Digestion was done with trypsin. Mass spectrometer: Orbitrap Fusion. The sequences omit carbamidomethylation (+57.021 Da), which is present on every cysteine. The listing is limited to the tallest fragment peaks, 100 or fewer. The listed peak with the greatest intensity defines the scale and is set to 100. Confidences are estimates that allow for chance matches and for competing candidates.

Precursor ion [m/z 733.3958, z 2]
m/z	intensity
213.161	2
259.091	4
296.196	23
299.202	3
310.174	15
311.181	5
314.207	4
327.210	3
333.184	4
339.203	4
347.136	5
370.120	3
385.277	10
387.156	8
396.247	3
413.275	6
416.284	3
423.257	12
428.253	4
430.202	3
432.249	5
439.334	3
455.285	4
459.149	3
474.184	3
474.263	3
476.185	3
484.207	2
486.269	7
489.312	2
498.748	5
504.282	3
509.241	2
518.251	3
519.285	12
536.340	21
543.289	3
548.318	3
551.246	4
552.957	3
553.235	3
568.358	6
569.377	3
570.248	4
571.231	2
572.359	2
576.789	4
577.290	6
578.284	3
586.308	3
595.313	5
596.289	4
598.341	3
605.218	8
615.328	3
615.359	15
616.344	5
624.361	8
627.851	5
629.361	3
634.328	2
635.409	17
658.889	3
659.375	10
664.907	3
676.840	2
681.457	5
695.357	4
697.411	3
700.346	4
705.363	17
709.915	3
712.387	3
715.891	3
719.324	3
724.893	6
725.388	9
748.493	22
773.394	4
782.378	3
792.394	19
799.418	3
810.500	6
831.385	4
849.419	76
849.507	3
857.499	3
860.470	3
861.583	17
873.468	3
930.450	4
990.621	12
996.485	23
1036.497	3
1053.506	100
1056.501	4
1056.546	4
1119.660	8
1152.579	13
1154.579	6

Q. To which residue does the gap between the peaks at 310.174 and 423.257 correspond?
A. The difference is 113.083, which corresponds to leucine or isoleucine (L/I), residue mass 113.084.

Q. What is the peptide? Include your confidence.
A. MSQEELLVLIYK
Estimated probability: 90%

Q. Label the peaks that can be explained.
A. 310.174: y_2, 347.136: b_3, 423.257: y_3, 455.285: internal ELLV, 459.149: b_4-NH3, 536.340: y_4, 605.218: b_5, 615.359: y_10-H2O^2, 624.361: y_10^2, 635.409: y_5, 748.493: y_6, 831.385: b_7, 861.583: y_7, 930.450: b_8, 990.621: y_8, 1119.660: y_9
Further peaks fit a co-eluting peptide: ISLVGFGSWSVSAR [z=2] - 314.207: b_3, 333.184: y_3, 413.275: b_4, 519.285: y_5, 705.363: y_6, 792.394: y_7, 849.419: y_8, 996.485: y_9, 1053.506: y_10, 1152.579: y_11